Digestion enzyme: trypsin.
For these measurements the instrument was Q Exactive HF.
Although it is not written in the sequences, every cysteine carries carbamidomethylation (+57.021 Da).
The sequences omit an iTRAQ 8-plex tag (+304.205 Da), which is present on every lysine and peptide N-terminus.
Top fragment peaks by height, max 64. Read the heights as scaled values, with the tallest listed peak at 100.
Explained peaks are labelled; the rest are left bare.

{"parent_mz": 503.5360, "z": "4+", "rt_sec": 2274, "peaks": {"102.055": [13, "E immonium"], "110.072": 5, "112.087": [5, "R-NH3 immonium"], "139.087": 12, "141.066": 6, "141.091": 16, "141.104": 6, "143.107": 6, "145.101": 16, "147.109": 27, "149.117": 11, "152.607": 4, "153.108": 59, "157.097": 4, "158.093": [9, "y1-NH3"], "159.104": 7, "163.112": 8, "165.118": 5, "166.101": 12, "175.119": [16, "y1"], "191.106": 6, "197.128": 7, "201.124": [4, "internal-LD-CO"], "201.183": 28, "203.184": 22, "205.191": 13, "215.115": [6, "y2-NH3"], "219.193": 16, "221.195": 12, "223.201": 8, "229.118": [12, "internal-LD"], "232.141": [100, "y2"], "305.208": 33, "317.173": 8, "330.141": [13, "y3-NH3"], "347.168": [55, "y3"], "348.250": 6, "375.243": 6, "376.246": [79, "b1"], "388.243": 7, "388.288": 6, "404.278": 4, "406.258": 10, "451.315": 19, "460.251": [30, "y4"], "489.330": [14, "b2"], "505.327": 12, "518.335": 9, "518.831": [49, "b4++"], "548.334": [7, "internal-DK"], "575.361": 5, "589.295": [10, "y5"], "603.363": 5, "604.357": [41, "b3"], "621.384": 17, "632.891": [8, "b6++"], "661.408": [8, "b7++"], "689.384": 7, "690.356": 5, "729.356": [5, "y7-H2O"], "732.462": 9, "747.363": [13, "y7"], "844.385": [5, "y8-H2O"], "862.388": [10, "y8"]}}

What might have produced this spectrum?
ALDKLDGTEIN[+0.9840]GR, 0.99